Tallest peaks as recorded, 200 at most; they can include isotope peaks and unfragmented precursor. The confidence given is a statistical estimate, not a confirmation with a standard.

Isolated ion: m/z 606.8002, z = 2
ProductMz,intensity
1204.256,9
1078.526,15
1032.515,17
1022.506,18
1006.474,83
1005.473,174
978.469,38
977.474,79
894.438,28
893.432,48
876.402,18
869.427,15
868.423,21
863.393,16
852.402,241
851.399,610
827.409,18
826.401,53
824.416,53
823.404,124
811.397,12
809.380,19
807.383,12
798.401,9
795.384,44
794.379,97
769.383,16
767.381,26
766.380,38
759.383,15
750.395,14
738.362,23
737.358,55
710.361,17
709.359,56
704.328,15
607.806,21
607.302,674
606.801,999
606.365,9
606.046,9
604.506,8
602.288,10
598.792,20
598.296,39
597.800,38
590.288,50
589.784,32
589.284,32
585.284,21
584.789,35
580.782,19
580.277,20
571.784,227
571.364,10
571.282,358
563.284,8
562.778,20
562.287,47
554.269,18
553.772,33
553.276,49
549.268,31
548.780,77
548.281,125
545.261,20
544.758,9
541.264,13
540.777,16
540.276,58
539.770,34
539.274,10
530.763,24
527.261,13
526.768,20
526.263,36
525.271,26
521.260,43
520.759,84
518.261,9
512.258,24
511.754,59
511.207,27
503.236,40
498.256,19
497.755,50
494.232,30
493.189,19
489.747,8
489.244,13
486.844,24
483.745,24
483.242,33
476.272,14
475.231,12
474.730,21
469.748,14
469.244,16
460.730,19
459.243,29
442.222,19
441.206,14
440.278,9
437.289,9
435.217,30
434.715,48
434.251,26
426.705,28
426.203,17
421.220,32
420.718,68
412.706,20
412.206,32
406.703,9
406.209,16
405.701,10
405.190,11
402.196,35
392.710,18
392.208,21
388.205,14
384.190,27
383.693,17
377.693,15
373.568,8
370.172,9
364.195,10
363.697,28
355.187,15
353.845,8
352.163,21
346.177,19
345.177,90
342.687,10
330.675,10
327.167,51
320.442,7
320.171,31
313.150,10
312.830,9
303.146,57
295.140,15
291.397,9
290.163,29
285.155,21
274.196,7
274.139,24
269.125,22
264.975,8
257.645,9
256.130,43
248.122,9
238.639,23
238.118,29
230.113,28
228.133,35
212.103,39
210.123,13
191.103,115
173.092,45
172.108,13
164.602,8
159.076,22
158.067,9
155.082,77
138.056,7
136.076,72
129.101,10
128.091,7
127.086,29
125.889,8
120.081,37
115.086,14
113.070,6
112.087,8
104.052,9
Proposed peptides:
1. YRRMFGGPGTA [0.99]
PTMs: none | Theoretical neutral mass: 1211.5870 Da | Precursor mass error: -0.9 ppm | Measured neutral mass: 1211.586 Da | Residues the ladder does not order: M4-F5
Matched peaks:
- imm(M), 104.052
- imm(R-NH3), 112.087
- imm(F), 120.081
- internal GP-CO, 127.086
- imm(Y), 136.076
- internal GP, 155.082
- internal GT, 159.076
- y2-H2O, 173.092
- y2, 191.103
- internal GGP, 212.103
- y3-H2O, 230.113
- internal PGT-H2O, 238.118
- y3, 248.122
- internal PGT, 256.130
- internal GGPG, 269.125
- b2-NH3, 303.146
- internal GPGT, 313.150
- b2, 320.171
- y4-H2O, 327.167
- y4, 345.177
- y4 isotope, 346.177
- b5++, 377.693
- y5-H2O, 384.190
- y5, 402.196
- b6++, 406.209
- b7-NH3++, 426.203
- b7++, 434.715
- internal RMF, 435.217
- y6-H2O, 441.206
- b3-NH3, 459.243
- b8-NH3++, 474.730
- b8-NH3++ isotope, 475.231
- b3, 476.272
- b8++, 483.242
- b8++ isotope, 483.745
- b9-NH3++, 503.236
- b9++, 511.754
- b9++ isotope, 512.258
- y10++, 525.271
- b10-H2O++, 553.276
- b10++, 562.287
- b4-NH3, 590.288
- prec-H2O++, 597.800
- prec-NH3++, 598.296
- prec-NH3++ isotope, 598.792
- prec++, 606.801
- prec++ isotope, 607.302
- prec++ 2nd isotope, 607.806
- b5-NH3, 737.358
- b5-NH3 isotope, 738.362
- b6-NH3, 794.379
- b6-NH3 isotope, 795.384
- b6, 811.397
- b7-NH3, 851.399
- b7-NH3 isotope, 852.402
- b7, 868.423
- b7 isotope, 869.427
- y9-NH3, 876.402
- y9, 893.432
- y9 isotope, 894.438
- b9-NH3, 1005.473
- b9-NH3 isotope, 1006.474
- b9, 1022.506
- y10-NH3, 1032.515

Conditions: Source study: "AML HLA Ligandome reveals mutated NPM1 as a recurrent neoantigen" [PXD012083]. The sample comes from Homo sapiens. Recorded for this sample: material: peripheral blood mononuclear cells; clinical group: acute myeloid leukemia; extract: HLA-bound peptides (immunoprecipitation). The spectra come from peptides that were not subjected to protease digestion. The peptide ions were fragmented by HCD.